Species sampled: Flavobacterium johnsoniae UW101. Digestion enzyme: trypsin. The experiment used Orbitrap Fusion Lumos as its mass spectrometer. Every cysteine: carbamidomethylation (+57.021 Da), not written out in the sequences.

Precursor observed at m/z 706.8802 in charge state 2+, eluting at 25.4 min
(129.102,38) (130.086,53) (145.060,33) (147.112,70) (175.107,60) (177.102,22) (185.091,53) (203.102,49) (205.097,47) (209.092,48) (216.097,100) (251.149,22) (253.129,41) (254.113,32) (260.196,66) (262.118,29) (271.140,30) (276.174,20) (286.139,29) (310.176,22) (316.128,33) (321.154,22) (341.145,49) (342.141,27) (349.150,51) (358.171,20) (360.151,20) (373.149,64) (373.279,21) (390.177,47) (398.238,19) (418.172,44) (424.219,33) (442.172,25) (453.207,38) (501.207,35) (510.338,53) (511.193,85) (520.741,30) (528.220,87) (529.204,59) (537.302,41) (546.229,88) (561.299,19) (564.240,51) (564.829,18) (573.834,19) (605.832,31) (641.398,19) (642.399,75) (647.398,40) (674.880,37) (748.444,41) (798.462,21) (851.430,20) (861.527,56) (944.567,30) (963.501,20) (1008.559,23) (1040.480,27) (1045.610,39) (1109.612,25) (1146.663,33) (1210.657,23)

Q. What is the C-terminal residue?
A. K, lysine.

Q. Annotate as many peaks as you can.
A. [(147.11, "y1+ +K"), (260.20, "y2+ +L"), (373.28, "y3+ +L"), (510.34, "y4+ +H"), (647.40, "y5+ +H"), (748.44, "y6+ +T"), (861.53, "y7+ +L"), (1008.56, "y8+ +M(ox)"), (1109.61, "y9+ +T"), (1210.66, "y10+ +T"), (605.83, "y10++"), (203.10, "b2+ +TT"), (1040.48, "b9+"), (520.74, "b9++"), (129.10, "y1-H2O+"), (130.09, "y1-NH3+"), (944.57, "y8-CH4SO+"), (1045.61, "y9-CH4SO+"), (1146.66, "y10-CH4SO+"), (573.83, "y10-CH4SO++"), (185.09, "b2-H2O+"), (286.14, "b3-H2O+"), (175.11, "a2+"), (674.88, "precursor-CH4SO++")]

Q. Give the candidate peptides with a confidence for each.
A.
1. TTTTM(ox)LTHHLLK [0.99]